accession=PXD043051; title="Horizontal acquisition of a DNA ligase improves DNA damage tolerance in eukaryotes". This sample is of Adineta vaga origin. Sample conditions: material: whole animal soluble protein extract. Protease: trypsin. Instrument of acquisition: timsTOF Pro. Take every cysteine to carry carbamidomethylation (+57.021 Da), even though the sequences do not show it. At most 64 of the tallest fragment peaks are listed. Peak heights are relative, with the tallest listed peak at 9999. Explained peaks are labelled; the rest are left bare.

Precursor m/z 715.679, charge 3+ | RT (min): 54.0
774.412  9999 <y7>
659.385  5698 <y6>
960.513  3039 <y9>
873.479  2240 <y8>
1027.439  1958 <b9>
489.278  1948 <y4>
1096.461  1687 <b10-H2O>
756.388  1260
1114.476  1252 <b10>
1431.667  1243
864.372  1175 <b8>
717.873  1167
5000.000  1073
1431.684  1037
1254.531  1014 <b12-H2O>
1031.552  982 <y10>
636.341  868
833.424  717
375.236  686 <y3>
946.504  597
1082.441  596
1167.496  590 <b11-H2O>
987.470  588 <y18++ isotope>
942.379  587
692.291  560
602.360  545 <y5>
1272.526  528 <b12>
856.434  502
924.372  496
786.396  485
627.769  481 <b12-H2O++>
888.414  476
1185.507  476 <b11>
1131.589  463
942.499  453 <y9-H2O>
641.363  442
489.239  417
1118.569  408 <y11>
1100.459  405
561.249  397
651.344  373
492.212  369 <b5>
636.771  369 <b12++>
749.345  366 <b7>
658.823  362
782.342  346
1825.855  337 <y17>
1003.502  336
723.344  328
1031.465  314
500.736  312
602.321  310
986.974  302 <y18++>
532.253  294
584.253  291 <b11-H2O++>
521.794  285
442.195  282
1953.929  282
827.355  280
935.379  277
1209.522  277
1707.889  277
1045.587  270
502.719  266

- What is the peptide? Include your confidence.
  ATFGDKEDYSASVDGLNSLR
Confidence: 99%